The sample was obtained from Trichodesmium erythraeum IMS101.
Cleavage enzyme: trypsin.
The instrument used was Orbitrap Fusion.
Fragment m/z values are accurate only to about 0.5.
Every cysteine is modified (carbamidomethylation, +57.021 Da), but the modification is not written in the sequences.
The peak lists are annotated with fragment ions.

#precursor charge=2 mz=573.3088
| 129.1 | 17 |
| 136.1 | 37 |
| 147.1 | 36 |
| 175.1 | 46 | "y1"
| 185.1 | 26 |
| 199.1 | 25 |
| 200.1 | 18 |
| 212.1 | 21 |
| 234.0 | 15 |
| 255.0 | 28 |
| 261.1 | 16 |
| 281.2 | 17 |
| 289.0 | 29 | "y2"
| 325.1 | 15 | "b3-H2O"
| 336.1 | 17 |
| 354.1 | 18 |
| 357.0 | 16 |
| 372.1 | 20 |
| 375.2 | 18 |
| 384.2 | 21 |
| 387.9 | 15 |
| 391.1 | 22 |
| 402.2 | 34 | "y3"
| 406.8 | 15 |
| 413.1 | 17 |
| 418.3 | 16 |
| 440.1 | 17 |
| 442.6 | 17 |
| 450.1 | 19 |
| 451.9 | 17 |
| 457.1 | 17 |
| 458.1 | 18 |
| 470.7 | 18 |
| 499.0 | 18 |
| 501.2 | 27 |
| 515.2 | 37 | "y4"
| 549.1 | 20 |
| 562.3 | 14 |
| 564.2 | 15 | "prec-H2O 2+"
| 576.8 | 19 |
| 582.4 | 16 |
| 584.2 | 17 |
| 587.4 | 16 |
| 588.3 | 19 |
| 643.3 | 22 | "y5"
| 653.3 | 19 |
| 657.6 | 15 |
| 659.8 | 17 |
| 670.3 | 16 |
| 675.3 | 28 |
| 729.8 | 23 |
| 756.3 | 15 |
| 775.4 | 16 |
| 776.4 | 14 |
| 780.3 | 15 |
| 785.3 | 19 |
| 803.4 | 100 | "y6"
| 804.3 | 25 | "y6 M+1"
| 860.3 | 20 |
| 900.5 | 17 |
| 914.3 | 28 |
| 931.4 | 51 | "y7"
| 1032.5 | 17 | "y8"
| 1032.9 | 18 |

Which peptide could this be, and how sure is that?
#1 ITQCQILNR (prob. 99%)

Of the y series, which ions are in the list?
y1, y2, y3, y4, y5, y6, y7 and y8.